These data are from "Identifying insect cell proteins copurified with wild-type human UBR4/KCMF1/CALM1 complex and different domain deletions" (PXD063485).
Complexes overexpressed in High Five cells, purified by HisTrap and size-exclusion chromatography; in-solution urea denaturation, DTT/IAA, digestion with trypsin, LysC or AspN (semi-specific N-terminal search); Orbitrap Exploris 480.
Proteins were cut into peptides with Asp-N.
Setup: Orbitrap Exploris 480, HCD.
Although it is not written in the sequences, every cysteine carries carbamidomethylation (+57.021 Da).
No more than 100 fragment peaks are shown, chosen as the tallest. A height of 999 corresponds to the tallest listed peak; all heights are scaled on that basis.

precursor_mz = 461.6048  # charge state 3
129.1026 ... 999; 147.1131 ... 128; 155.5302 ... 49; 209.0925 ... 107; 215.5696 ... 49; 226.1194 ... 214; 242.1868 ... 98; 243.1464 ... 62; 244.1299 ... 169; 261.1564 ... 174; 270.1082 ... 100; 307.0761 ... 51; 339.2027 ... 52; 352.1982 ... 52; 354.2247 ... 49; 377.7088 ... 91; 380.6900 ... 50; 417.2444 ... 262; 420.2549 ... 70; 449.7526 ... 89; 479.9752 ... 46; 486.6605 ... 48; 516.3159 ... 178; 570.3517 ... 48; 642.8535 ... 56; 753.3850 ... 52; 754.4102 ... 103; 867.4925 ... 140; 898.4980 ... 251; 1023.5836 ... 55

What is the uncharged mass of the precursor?
First m/z − 1.00728, then × 3: 1381.793 Da.

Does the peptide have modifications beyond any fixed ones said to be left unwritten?
None to report.

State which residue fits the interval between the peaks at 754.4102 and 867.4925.
The spacing comes out at 113.0823. That corresponds to leucine or isoleucine (L/I), residue mass 113.0841.

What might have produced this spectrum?
DKLKPGDLVGVNK [very high, 99%]

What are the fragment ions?
147.1131 [y1], 261.1564 [y2], 417.2444 [y4], 516.3159 [y5], 898.4980 [y9], 449.7526 [y9(2+)], 570.3517 [y11(2+)], 244.1299 [b2], 754.4102 [b7], 377.7088 [b7(2+)], 867.4925 [b8], 1023.5836 [b10], 129.1026 [y1-H2O], 243.1464 [y2-H2O], 226.1194 [b2-H2O], 339.2027 [b3-H2O], 242.1868 [internal-KL], 270.1082 [internal-PGD]

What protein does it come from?
26S proteasome regulatory subunit 6A-B (LOC113504711, A0A7E5WRJ3), residues 132 to 144.